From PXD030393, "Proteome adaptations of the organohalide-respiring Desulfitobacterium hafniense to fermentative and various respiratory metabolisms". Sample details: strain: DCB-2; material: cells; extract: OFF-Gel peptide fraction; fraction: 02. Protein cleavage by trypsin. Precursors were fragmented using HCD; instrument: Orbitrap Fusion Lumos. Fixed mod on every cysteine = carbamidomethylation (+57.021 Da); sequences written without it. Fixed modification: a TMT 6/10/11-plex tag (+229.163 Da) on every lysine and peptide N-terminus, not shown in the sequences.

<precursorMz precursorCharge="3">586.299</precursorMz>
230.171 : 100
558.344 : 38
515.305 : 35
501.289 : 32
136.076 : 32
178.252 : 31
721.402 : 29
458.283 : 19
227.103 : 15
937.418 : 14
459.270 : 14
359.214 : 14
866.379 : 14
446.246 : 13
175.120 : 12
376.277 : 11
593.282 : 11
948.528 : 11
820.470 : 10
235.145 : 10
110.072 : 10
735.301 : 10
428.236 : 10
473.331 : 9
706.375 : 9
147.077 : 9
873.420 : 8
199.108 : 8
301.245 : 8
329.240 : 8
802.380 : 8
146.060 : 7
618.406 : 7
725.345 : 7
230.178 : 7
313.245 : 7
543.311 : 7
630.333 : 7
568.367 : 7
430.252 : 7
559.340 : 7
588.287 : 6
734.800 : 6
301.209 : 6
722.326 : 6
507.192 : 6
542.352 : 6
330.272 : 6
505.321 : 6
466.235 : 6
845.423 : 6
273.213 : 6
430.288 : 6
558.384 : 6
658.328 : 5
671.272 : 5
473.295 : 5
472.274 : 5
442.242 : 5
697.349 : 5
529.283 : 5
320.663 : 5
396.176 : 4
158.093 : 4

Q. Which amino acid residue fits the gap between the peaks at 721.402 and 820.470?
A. A gap of 99.068 fits valine (V), residue mass 99.068.

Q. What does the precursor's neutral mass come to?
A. Neutral mass = 3 × (m/z − 1.00728) = 1755.875 Da.

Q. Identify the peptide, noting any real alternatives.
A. ESM[+15.9949]ESGAVYVNGIR
Assignment confidence: 99%

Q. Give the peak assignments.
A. Imm-Y at 136.076, y1-NH3 at 158.093, y1 at 175.120, cleaved tag at 230.171, b1 at 359.214, b2-H2O at 428.236, y4-NH3 at 442.242, b2 at 446.246, y4 at 459.270, b3-CH4SO at 529.283, b3 at 593.282, b4-CH4SO at 658.328, y6 at 721.402, b4 at 722.326, b6-CH4SO at 802.380, y7 at 820.470, b6 at 866.379, b7-CH4SO at 873.420, b7 at 937.418, y9 at 948.528

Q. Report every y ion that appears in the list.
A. y1, y4, y6, y7 and y9.

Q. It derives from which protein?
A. Tyrosine--tRNA ligase (tyrS, B8G0N6), residues 373 to 386.

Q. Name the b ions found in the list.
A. b1, b2, b3, b4, b6 and b7.

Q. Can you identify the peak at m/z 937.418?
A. The peak at m/z 937.418 is assigned to b7, which represents the first 7 residues (ESMESGA), charge 1+.